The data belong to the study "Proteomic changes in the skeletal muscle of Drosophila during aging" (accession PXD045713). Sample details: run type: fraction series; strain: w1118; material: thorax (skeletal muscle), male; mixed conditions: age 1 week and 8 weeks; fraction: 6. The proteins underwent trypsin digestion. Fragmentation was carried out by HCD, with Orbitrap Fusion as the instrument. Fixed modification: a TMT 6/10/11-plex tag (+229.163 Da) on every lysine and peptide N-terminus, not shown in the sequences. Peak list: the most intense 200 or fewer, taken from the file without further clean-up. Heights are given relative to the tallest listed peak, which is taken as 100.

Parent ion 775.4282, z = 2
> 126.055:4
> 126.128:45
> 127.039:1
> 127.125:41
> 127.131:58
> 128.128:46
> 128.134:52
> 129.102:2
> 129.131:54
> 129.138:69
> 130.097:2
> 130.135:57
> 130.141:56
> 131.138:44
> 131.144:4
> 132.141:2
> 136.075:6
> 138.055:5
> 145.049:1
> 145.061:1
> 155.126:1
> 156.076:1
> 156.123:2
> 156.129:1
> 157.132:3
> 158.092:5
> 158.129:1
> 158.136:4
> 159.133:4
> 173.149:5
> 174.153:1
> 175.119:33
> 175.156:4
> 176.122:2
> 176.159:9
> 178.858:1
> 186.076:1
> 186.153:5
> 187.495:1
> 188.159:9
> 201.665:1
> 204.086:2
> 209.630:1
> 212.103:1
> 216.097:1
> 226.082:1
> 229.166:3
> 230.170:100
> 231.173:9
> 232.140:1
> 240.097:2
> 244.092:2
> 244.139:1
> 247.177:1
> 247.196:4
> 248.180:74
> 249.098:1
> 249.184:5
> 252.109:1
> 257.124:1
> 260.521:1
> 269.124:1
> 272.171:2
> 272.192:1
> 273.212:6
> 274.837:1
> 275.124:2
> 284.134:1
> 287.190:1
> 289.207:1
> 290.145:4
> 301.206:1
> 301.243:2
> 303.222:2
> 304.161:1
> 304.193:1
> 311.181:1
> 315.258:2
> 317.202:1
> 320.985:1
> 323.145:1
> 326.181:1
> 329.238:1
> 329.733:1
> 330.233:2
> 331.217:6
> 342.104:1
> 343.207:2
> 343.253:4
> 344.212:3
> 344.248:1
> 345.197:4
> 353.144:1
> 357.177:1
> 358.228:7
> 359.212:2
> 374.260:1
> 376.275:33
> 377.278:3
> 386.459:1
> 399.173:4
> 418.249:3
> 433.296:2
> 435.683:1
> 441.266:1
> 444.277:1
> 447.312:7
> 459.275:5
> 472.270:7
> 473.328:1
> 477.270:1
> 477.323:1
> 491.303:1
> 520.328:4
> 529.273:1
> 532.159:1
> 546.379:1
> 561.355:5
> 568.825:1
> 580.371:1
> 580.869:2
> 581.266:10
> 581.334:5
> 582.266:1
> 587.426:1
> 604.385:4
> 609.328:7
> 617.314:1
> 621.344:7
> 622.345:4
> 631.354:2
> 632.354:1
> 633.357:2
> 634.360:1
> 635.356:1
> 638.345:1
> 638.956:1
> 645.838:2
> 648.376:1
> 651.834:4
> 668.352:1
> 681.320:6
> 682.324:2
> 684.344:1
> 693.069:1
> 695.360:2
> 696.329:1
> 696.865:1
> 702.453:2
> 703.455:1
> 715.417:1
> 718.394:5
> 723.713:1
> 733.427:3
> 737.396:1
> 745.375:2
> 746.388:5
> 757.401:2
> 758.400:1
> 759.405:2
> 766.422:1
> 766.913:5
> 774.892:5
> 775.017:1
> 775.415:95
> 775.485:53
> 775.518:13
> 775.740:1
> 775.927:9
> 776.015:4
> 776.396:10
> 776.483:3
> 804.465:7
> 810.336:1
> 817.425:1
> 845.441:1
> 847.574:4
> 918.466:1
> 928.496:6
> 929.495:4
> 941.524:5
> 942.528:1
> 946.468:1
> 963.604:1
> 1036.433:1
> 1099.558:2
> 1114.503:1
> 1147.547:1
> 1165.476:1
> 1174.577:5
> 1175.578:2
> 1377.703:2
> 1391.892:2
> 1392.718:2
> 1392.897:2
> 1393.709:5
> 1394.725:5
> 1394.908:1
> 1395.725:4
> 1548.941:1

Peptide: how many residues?
A total of 10 residues.

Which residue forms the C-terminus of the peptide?
Lysine, symbol K.

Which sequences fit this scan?
AGNHHAELDK
Est. probability: 0.99

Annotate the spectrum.
376.275 (y1), 491.303 (y2), 604.385 (y3), 733.427 (y4), 804.465 (y5), 941.524 (y6), 301.206 (b1), 358.228 (b2), 472.270 (b3), 609.328 (b4), 746.388 (b5), 817.425 (b6), 946.468 (b7), 1174.577 (b9), 715.417 (y4-H2O), 273.212 (a1), 330.233 (a2), 444.277 (a3), 581.334 (a4), 718.394 (a5), 918.466 (a7), 766.422 (prec-H2O^2+), 766.913 (prec-NH3^2+), 230.170 (cleaved tag), 126.128 (reporter), 127.125 (reporter), 127.131 (reporter), 128.128 (reporter), 128.134 (reporter), 129.131 (reporter), 129.138 (reporter), 130.135 (reporter), 130.141 (reporter), 131.138 (reporter), 131.144 (reporter), 132.141 (reporter isotope), 231.173 (cleaved tag isotope), 377.278 (y1 isotope), 942.528 (y6 isotope), 1175.578 (b9 isotope)

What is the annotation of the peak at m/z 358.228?
The peak at m/z 358.228 comes from b2, that is, the first 2 residues (AG), charge 1+.

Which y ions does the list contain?
y1, y2, y3, y4, y5 and y6.

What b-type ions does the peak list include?
b1, b2, b3, b4, b5, b6, b7 and b9.

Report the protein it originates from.
Carbonic anhydrase (CAH1, Q9V396), residues 151 to 160.